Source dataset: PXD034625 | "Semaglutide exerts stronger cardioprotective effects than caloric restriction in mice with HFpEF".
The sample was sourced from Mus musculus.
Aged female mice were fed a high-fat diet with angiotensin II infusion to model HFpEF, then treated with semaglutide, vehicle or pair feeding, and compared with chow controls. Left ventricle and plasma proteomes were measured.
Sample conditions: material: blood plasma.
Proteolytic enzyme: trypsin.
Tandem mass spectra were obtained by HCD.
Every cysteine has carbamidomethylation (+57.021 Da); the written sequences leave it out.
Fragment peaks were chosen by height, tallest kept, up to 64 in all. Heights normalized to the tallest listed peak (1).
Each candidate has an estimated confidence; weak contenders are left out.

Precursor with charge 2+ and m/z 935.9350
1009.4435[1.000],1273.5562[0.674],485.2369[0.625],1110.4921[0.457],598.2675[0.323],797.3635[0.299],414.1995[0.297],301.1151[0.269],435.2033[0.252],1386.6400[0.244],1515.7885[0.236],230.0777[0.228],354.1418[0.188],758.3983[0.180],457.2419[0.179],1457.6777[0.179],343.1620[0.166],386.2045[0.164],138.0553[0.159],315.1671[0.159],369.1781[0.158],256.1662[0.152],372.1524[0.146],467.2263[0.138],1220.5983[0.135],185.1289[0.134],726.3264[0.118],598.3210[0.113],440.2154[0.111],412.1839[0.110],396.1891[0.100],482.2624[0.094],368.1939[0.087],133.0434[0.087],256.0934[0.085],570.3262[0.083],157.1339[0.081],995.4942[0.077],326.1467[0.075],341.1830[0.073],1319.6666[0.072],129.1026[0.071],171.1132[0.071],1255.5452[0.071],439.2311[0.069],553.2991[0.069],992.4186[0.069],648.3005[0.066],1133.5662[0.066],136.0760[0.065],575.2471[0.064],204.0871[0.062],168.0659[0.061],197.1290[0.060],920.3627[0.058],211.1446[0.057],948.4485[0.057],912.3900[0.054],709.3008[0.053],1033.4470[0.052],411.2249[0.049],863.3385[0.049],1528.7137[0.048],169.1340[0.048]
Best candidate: GGDLAAIYTPDAQYCQK
Posterior probability: 99%
Other possibilities: n/a
Mods: only the fixed ones | Formula: C81H123N21O28S | Calculated mass: 1869.8567 Da | Bond coverage: 12 of 16 | From protein: Plasma kallikrein (Klkb1, P26262) | Taxon: Mus musculus | Precursor neutral mass: 1869.855 Da | Order not fixed by the main ion series: G1-D3, C15-K17
Assigned peaks: 129.10 -> y1-H2O, 133.04 -> immonium C(cam), 136.08 -> immonium Y, 157.13 -> int LA-CO, 185.13 -> int LA, 230.08 -> b3, 256.17 -> int LAA, 315.17 -> a4, 343.16 -> b4, 386.20 -> a5, 396.19 -> b5-H2O, 412.18 -> int PDAQ, 414.20 -> b5, 435.20 -> y3, 457.24 -> a6, 467.23 -> b6-H2O, 485.24 -> b6, 570.33 -> a7, 575.25 -> int PDAQY, 598.27 -> y4, 598.32 -> b7, 709.30 -> y5-NH3, 726.33 -> y5, 797.36 -> y6, 912.39 -> y7, 992.42 -> y8-NH3, 1009.44 -> y8, 1110.49 -> y9, 1255.55 -> y10-H2O, 1273.56 -> y10, 1386.64 -> y11, 1457.68 -> y12, 1528.71 -> y13